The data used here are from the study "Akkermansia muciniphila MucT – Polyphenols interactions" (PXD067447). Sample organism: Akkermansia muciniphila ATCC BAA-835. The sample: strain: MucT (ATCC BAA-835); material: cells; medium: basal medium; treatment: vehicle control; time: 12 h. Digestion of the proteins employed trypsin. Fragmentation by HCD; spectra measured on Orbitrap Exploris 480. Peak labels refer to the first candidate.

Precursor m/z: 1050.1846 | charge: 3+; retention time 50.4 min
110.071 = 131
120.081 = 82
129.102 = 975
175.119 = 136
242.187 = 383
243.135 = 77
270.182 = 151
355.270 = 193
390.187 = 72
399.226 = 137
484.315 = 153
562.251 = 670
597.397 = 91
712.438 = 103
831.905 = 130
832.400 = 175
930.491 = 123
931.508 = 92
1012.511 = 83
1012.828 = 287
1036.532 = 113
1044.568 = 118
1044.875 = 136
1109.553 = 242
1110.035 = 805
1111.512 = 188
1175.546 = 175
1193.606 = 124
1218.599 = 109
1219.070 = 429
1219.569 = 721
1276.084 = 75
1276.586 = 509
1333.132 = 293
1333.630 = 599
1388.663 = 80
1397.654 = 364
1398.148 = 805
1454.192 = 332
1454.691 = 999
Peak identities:
175.12 → y1
832.40 → y13++
1110.04 → y18++
1175.55 → y19++
1219.07 → y20++
1276.59 → y21++
1333.13 → y22++
1397.65 → y23++
1454.19 → y24++
242.19 → b2
355.27 → b3
484.32 → b4
597.40 → b5
712.44 → b6
930.49 → b8
1388.66 → y23-H2O++
1219.57 → y20++ 13C
1333.63 → y22++ 13C
1398.15 → y23++ 13C
1454.69 → y24++ 13C
Assignment: LKIELDSMPTEIDQ[Deamidated]IEREAMQLEMER
Estimated probability: 40%
Other contenders: LKIELDSMPTEIDQIEREAMQ[Deamidated]LEMER, probability 40%; anything else, probability 20%
Too few site-determining ions to place the modification firmly.
Neutral mass: 3147.532 Da